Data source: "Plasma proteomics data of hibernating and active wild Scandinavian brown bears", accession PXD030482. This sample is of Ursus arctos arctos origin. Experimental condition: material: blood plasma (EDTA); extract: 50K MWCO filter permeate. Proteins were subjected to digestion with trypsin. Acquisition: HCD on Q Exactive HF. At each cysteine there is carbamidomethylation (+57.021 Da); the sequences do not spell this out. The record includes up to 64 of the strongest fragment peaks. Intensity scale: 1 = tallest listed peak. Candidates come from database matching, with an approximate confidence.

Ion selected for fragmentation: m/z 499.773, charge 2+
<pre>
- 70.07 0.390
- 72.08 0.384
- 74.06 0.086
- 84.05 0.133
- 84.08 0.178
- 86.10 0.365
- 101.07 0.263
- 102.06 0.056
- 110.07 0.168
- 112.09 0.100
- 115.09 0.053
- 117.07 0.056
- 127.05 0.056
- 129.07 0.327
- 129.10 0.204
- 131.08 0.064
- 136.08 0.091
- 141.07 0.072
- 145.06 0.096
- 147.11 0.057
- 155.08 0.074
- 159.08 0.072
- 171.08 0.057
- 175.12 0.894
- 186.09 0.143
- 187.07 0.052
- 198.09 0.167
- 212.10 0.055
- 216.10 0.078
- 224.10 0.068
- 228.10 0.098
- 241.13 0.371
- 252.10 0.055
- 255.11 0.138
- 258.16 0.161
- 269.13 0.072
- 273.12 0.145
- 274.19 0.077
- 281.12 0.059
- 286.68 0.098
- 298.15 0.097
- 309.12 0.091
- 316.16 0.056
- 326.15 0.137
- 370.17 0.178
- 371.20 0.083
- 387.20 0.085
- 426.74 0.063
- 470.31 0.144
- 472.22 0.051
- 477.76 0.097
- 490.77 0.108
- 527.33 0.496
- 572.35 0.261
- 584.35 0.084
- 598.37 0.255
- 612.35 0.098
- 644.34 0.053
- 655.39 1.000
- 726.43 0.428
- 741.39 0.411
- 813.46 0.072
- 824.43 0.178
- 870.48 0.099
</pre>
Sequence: TRPSGIPDR
Estimated confidence: very likely
Modifications: none
Molecular formula: C41H71N15O14
Monoisotopic mass: 997.5305 Da
Bond coverage: 4 of 8
Observed mass: 997.531 Da
Peptide ends: one end was not made by the enzyme
Order not shown by the fragments: T1-R2, S4-I6, P7-D8
Annotation: 175.12 y1, 387.20 y3, 644.34 y6, 741.39 y7, 371.20 y7++, 258.16 b2, 612.35 b6, 824.43 b8, 273.12 y2-NH3, 370.17 y3-NH3, 241.13 b2-NH3, 74.06 a1, 584.35 a6, 490.77 precursor-H2O++, 70.07 immonium P, 86.10 immonium L/I, 112.09 immonium R-NH3